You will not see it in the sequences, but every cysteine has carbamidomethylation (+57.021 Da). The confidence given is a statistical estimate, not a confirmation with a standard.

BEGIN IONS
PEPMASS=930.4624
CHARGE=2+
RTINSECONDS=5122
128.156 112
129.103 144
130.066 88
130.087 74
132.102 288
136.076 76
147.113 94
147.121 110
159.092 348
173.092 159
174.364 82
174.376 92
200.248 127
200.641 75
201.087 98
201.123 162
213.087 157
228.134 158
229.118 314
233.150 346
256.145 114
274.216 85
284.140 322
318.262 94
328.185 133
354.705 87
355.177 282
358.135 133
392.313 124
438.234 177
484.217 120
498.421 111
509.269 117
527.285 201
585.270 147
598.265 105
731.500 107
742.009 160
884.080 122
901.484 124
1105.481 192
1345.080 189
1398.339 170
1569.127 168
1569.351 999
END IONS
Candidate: EVVQAFLNENPWAETL, fairly high, 90%
Elemental formula: C85H126N20O27
Monoisotopic mass: 1858.9101 Da
Error: +0.1 ppm
Share of listed intensity explained: 38%
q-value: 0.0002
Order not shown by the fragments: E1-V2, Q4-A5, F6-N8, E9-E14
Ions assigned:
132.10	y1
233.15	y2
229.12	b2
328.19	b3
527.29	b5
901.48	b8
438.23	b4-18
509.27	b5-18
201.12	a2
355.18	internal PWA
358.14	internal NEN
484.22	internal PWAE
585.27	internal PWAET
159.09	W immonium

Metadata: Sample source (organism): Schistosoma mansoni. Recorded for this sample: material: esophageal fragment; time: adult, 45 days after mouse infection. The sample was digested using trypsin.